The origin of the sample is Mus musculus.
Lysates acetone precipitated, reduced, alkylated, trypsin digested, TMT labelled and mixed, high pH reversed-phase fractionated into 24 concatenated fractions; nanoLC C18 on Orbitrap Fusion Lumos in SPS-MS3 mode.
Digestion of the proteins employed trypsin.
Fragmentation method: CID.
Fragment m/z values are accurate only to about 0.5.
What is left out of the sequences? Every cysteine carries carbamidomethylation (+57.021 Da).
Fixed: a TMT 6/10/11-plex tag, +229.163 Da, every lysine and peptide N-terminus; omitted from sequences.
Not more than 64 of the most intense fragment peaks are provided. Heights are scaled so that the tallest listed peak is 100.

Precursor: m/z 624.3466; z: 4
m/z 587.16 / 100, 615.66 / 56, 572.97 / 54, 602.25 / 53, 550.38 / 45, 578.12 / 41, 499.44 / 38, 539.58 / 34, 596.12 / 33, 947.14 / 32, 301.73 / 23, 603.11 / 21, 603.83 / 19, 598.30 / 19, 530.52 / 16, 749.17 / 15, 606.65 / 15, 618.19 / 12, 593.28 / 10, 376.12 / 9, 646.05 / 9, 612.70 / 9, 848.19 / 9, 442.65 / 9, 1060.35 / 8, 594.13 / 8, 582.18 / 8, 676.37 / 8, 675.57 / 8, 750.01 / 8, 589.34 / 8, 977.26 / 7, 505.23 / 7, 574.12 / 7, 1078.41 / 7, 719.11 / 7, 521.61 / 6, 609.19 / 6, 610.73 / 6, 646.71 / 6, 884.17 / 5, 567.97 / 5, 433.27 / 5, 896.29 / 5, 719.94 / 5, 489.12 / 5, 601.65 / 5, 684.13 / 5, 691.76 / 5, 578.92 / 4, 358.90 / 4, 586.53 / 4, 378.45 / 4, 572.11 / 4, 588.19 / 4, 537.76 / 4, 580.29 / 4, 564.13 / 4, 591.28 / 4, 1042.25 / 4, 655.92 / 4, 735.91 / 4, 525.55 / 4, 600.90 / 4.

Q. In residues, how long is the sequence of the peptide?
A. Length: 15 residues.

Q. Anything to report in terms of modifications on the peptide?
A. No.

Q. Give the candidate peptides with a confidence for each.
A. DPEIAELFFKEDPEK, probability 98%

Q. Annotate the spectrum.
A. b8^2 (572.97) | y3 (602.25) | b7^2 (499.44) | b12^2 (947.14) | y3^2 (301.73) | y3+i (603.11) | y8^2 (749.17) | y1 (376.12) | b6^2 (442.65) | b14^2 (1060.35) | y7^2 (676.37) | y2 (505.23)

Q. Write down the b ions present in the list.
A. b6, b7, b8, b12 and b14.

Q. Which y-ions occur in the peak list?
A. y1, y2, y3, y7 and y8.

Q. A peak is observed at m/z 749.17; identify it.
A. m/z 749.17 is y8^2: the last 8 residues (FFKEDPEK), charge 2+.